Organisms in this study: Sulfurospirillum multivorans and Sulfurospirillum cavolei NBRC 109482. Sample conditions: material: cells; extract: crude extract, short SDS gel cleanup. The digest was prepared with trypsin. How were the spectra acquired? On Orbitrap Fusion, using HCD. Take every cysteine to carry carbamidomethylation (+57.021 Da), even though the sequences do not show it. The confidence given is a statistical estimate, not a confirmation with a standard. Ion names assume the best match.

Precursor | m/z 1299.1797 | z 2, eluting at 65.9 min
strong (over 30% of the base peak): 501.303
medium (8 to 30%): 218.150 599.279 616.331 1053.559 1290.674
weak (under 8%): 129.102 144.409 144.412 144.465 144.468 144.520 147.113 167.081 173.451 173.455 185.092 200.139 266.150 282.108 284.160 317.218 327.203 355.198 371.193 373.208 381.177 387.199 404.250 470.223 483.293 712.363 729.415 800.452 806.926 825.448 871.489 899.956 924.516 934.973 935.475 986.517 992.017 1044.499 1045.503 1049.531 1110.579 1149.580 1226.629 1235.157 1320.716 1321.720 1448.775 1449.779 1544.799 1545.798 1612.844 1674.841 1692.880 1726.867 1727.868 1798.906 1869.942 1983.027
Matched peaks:
| m/z | ion |
|---|---|
| 147.113 | y1 +K |
| 218.150 | y2 +A |
| 317.218 | y3 +V |
| 404.250 | y4 +S |
| 501.303 | y5 +P |
| 616.331 | y6 +D |
| 729.415 | y7 +I |
| 800.452 | y8 +A |
| 871.489 | y9 +A |
| 986.517 | y10 +D |
| 1149.580 | y11 +Y |
| 1544.799 | y15 |
| 387.199 | b3 +ETR |
| 599.279 | b5 +PD |
| 712.363 | b6 +L |
| 825.448 | b7 +L |
| 924.516 | b8 +V |
| 1053.559 | b9 +E |
| 1110.579 | b10 +G |
| 1320.716 | b12 +PI |
| 1448.775 | b13 +Q |
| 1726.867 | b15 +YD |
| 934.973 | b17 2+ +AA |
| 129.102 | y1-H2O |
| 200.139 | y2-H2O |
| 483.293 | y5-H2O |
| 1290.674 | precursor-NH3 2+ |
| 167.081 | int PS-H2O |
| 185.092 | int PS |
| 266.150 | int PSV-H2O |
| 284.160 | int PSV |
| 355.198 | int PSVA |
| 371.193 | int DAAI |
| 1321.720 | b12 isotope |
| 1449.779 | b13 isotope |
| 1727.868 | b15 isotope |
Candidate: ETRPDLLVEGPIQYDAAIDPSVAK 99%
Modified residues: none; Calculated mass: 2596.3384 Da; Cleavages seen: 19 of 23; Protein match: Phosphate acetyltransferase (pta, A0AA86DY27); Protein's organism: Sulfurospirillum multivorans; Stretches of unproven order: E1-R3, P4-D5, P11-I12